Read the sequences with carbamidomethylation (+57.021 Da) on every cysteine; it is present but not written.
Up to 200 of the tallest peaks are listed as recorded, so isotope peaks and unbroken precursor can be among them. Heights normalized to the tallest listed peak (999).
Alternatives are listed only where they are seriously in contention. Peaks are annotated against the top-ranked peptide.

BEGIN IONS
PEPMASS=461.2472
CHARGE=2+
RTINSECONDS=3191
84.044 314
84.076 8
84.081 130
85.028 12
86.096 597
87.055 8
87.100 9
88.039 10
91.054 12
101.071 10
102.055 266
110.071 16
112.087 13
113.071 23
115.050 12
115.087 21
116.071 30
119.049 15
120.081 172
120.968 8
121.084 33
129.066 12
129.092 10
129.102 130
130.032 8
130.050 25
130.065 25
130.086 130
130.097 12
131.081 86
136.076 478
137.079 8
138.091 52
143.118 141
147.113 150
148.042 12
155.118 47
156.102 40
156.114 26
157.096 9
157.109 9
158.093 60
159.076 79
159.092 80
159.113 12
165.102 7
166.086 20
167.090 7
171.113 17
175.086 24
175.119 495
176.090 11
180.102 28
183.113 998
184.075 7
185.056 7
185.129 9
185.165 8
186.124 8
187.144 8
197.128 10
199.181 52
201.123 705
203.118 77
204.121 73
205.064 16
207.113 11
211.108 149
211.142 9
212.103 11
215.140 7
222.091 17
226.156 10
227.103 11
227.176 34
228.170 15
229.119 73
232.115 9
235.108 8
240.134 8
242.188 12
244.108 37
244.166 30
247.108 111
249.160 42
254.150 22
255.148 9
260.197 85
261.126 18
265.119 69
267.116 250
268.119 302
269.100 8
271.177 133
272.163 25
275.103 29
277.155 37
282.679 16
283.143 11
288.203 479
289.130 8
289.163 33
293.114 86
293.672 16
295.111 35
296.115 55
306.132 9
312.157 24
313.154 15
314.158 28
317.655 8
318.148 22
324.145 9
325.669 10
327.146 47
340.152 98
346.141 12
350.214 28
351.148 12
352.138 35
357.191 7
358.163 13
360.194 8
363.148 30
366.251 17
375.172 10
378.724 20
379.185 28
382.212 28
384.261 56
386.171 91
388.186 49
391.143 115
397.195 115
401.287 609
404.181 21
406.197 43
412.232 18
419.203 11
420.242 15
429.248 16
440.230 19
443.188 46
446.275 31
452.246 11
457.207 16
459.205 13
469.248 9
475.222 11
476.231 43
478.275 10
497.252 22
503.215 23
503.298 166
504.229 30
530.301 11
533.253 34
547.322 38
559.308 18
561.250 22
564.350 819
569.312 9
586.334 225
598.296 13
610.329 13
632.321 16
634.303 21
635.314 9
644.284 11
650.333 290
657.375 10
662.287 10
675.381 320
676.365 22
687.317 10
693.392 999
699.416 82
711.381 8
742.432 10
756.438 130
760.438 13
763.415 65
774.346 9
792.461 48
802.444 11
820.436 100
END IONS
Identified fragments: y1 147.113, y2 260.197, y3 446.275, y4 503.298, y5 650.333, y5 2+ 325.669, y6 763.415, y6 2+ 382.212, y7 820.436, b2 159.076, b3 272.163, y1-H2O 129.102, y1-NH3 130.086, y2-H2O 242.188, y3-NH3 429.248, y5-CH4SO 586.334, y5-CH4SO 2+ 293.672, y6-CH4SO 699.416, y6-CH4SO 2+ 350.214, y7-CH4SO 756.438, b3-H2O 254.150, b6-CH4SO 598.296, b6-H2O 644.284, b7-CH4SO 711.381, a2 131.081, a3 244.166, prec-H2O 2+ 452.246, Imm-K-NH3 84.081, Imm-L/I 86.096, Imm-W 159.092, Imm-L/I isotope 87.100
Best candidate: TGIM[Oxidation]GWIK [almost certain, 99%]
Mods: oxidation on M4
Formula: C42H68N10O11S
Error: +0.9 ppm
Cleavages seen: 7 of 7
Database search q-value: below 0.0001
Protein: Omega-6 fatty acid desaturase (KIW84_040250, A0A9D4X867)
Measured neutral mass: 920.480 Da
Likely interfering peptide: EVEYLLR, 2+, precursor 461.26. Ions: y1 175.119, b2 229.119, y2 288.203, b3 358.163, y3 401.287, y4 564.350, b5 634.303, y5 693.392, y6 792.461

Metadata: Source organism: Lathyrus oleraceus. Experimental condition: material: chloroplast membrane fraction; extract: sucrose gradient membrane fraction, in-gel tryptic digest. Proteolysis: trypsin. Acquisition instrument: Orbitrap Eclipse.